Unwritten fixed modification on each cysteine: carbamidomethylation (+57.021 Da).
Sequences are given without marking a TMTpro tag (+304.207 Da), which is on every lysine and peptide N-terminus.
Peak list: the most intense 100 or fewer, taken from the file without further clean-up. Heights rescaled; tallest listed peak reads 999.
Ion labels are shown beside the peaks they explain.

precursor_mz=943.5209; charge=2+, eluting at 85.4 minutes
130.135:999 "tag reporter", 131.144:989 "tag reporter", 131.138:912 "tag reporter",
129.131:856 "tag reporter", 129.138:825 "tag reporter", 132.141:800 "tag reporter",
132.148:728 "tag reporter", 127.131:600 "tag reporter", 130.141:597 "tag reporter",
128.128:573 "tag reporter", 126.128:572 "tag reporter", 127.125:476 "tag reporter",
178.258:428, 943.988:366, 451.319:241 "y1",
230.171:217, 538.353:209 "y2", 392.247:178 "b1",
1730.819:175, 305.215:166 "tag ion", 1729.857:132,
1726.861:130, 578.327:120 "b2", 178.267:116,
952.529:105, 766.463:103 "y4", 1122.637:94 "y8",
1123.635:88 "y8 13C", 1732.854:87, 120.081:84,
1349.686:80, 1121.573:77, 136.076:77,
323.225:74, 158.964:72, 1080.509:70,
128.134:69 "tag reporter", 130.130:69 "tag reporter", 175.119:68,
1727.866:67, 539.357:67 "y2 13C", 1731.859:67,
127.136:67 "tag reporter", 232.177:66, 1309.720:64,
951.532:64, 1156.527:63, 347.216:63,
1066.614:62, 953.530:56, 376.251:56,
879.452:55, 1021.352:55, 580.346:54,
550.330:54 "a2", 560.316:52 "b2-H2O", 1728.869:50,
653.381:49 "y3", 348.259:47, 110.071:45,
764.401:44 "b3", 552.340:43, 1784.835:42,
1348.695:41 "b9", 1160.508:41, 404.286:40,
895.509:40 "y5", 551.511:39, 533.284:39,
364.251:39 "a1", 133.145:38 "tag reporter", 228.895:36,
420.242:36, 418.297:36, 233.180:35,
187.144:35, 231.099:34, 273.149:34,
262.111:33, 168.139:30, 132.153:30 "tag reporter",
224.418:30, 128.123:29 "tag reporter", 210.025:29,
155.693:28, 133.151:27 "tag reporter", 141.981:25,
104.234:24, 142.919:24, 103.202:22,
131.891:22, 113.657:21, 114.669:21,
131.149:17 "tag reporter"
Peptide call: SWWGGLEIDSK (confident, 99%)
Protein match: Protein prune homolog 2 (Prune2, Q52KR3)
Location: 652-662
Species: Mus musculus
Precursor neutral mass: 1885.027 Da
Residues whose order the peaks leave open: G4-L6

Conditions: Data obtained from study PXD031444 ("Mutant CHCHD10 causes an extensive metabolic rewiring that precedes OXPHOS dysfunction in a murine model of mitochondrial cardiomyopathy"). Taxonomy: Mus musculus. Conditions of this sample: material: heart. Proteins were digested with trypsin. Recorded with HCD fragmentation (instrument: Orbitrap Fusion Lumos).